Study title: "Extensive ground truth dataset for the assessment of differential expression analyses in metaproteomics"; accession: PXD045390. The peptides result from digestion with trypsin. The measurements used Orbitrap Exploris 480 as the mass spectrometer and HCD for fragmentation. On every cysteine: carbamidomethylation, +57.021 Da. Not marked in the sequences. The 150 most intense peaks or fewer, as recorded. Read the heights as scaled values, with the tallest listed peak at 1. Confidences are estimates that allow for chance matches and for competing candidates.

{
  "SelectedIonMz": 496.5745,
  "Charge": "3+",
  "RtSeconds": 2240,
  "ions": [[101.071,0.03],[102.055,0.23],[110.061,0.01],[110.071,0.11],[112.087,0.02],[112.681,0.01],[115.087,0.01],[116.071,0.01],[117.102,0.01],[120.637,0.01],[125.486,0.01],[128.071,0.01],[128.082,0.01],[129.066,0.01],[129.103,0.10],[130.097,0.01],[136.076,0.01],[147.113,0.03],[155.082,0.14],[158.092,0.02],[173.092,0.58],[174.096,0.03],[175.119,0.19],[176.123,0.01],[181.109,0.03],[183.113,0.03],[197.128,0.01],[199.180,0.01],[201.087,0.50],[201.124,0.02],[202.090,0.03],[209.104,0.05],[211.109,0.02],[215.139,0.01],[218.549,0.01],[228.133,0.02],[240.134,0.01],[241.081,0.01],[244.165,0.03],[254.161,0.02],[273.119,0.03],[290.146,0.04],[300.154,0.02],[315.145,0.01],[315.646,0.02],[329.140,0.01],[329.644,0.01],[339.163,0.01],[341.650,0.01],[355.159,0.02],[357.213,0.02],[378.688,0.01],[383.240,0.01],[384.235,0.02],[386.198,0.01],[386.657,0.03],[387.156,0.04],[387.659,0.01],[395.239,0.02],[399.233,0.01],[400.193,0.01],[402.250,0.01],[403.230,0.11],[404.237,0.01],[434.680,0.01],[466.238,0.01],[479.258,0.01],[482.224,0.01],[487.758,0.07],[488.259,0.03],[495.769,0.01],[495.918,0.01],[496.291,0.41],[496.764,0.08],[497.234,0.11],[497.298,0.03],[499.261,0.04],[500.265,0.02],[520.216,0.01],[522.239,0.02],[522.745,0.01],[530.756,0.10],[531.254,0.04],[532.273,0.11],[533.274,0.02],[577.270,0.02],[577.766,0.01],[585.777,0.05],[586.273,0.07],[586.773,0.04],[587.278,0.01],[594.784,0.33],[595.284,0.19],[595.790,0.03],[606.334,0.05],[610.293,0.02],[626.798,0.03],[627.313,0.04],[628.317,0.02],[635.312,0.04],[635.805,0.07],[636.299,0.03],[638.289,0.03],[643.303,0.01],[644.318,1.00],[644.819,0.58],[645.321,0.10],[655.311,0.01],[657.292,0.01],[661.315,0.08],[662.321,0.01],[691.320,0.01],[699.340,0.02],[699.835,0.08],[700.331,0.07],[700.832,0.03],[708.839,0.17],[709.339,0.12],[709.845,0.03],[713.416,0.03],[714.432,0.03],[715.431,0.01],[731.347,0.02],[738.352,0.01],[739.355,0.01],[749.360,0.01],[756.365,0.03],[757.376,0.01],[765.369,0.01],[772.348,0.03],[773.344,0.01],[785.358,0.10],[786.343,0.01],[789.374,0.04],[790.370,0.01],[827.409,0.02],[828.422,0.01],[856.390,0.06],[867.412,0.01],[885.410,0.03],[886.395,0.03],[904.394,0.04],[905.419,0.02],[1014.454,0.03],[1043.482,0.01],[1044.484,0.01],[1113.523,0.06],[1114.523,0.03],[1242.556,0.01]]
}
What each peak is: y1 +R 175.119 | y2 +D 290.146 | y3 +L 403.230 | y4 +E 532.273 | y5 +E 661.315 | y6 +Q 789.374 | y7 +D 904.394 | y8^2+ +R 530.756 | y9^2+ +Q 594.784 | y10^2+ +V 644.318 | y11^2+ +E 708.839 | b2 +AE 201.087 | b3 +V 300.154 | b6 +QRD 699.340 | y1-NH3 158.092 | y2-NH3 273.119 | y5-H2O 643.303 | y6-NH3 772.348 | y7-H2O 886.395 | y8-NH3 1043.482 | y8-NH3^2+ 522.239 | y9-H2O^2+ 585.777 | y9-NH3^2+ 586.273 | y10-H2O^2+ 635.312 | y10-NH3^2+ 635.805 | y11-H2O^2+ 699.835 | a2 173.092 | int VQ 228.133 | int VQR 384.235 | int QRD 400.193 | int VQRD 499.261 | Q immonium 101.071 | E immonium 102.055 | R-NH3 immonium 112.087 | a2 M+1 174.096 | y1 M+1 176.123 | b2 M+1 202.090 | y3 M+1 404.237 | int VQRD M+1 500.265 | y8-NH3^2+ M+1 522.745 | y8^2+ M+1 531.254 | y4 M+1 533.274 | y9-NH3^2+ M+1 586.773 | y9-NH3^2+ M+2 587.278 | y9^2+ M+1 595.284 | y9^2+ M+2 595.790 | y10^2+ M+1 644.819 | y10^2+ M+2 645.321 | y5 M+1 662.321 | y11-H2O^2+ M+1 700.331 | y11-H2O^2+ M+2 700.832 | y11^2+ M+1 709.339 | y11^2+ M+2 709.845 | y6 M+1 790.370 | y8-NH3 M+1 1044.484
Candidate: AEVQRDQEELDR
Reliability: 99%
Modifications: none
Monoisotopic mass: 1486.7012 Da
Share of listed intensity explained: 68%
Bond coverage: 11 of 11
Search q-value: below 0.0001
Precursor neutral mass: 1486.702 Da
Residues the ladder does not order: none